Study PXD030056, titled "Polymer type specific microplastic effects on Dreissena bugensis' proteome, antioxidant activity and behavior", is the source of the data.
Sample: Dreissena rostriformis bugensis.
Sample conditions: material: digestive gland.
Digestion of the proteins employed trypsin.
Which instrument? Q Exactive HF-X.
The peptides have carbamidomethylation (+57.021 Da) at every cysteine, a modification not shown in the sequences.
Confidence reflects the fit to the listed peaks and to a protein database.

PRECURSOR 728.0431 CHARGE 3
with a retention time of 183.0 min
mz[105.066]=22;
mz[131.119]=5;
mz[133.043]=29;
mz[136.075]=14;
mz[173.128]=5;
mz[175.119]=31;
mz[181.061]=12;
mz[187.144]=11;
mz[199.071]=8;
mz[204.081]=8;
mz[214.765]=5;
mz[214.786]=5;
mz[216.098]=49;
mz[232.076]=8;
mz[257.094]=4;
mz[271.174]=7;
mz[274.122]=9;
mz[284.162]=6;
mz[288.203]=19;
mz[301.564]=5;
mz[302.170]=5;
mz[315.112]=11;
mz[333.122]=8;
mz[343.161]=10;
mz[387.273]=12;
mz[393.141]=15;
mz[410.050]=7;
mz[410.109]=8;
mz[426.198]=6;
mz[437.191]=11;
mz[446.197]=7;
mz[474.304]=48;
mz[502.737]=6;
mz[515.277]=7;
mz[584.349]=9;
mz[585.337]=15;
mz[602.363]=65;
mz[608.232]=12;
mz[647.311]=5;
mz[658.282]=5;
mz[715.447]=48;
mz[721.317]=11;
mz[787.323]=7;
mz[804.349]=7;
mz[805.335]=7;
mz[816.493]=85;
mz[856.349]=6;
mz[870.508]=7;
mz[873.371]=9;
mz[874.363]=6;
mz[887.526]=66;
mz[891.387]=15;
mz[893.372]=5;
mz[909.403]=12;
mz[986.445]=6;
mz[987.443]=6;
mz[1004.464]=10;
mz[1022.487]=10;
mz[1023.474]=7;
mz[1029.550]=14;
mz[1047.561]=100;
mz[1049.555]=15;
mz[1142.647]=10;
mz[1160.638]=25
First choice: SQYNDLTSLLCATLQSVLR - 99%
Modified residues: only the fixed ones; Molecular formula: C93H156N26O32S; Theoretical neutral mass: 2181.1100 Da; Mass error: -1.1 ppm; Bonds covered: 14 of 18; Protein: Importin N-terminal domain-containing protein (DPMN_172139, A0A9D4IFS8); Location: 575-593; Observed mass: 2181.107 Da; Residues the ladder does not order: S1-Q2, Y3-D5, T7-S8
Interpreted peaks: 175.119 -> y1; 288.203 -> y2; 387.273 -> y3; 474.304 -> y4; 602.363 -> y5; 715.447 -> y6; 816.493 -> y7; 887.526 -> y8; 1047.561 -> y9; 1160.638 -> y10; 216.098 -> b2; 608.232 -> b5; 721.317 -> b6; 909.403 -> b8; 1022.487 -> b9; 271.174 -> y2-NH3; 584.349 -> y5-H2O; 585.337 -> y5-NH3; 870.508 -> y8-NH3; 1029.550 -> y9-H2O; 515.277 -> y9-H2O 2+; 1142.647 -> y10-H2O; 199.071 -> b2-NH3; 804.349 -> b7-H2O; 805.335 -> b7-NH3; 891.387 -> b8-H2O; 1004.464 -> b9-H2O; 204.081 -> int. CA-CO; 232.076 -> int. CA; 274.122 -> int. LC; 284.162 -> int. LTS-H2O; 302.170 -> int. LTS; 315.112 -> int. CAT-H2O; 333.122 -> int. CAT; 343.161 -> int. NDL; 393.141 -> int. YND; 133.043 -> Imm-C(cam); 136.075 -> Imm-Y